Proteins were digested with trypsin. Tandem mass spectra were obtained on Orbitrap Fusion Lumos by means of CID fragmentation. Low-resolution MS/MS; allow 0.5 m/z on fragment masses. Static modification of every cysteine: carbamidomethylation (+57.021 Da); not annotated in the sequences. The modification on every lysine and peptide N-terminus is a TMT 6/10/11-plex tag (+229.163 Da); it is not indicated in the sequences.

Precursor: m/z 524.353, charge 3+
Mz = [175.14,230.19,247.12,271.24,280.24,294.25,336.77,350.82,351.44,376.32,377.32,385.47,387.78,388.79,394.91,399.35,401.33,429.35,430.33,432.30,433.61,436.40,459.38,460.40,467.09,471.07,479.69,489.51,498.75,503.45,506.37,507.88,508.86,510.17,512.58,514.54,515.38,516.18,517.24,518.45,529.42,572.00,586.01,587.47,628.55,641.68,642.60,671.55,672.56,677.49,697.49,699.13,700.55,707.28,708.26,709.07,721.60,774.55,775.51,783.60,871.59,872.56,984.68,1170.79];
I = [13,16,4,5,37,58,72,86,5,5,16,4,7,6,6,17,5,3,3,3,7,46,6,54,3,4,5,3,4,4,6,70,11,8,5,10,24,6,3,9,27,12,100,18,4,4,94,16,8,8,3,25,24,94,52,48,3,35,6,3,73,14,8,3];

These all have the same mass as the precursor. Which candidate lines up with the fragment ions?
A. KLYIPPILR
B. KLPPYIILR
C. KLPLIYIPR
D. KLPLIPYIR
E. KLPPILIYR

Result: B, KLPPYIILR. Counting the matched b and y ions gives 16 for A, 19 for B, 14 for C, 14 for D and 13 for E.

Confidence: confident, 99%
Fragment assignments:
y1 175.14
y3 401.33
y4 514.54
y5 677.49
y6 774.55
y6²⁺ 387.78
y7 871.59
y7²⁺ 436.40
y8 984.68
b1 587.47
b1²⁺ 294.25
b2 700.55
b2²⁺ 350.82
b3²⁺ 399.35
b5²⁺ 529.42
b6 1170.79
b6²⁺ 586.01
b7²⁺ 642.60
b8²⁺ 699.13
y2-NH3 271.24
prec-H2O³⁺ 518.45
y6+i 775.51
y7+i 872.56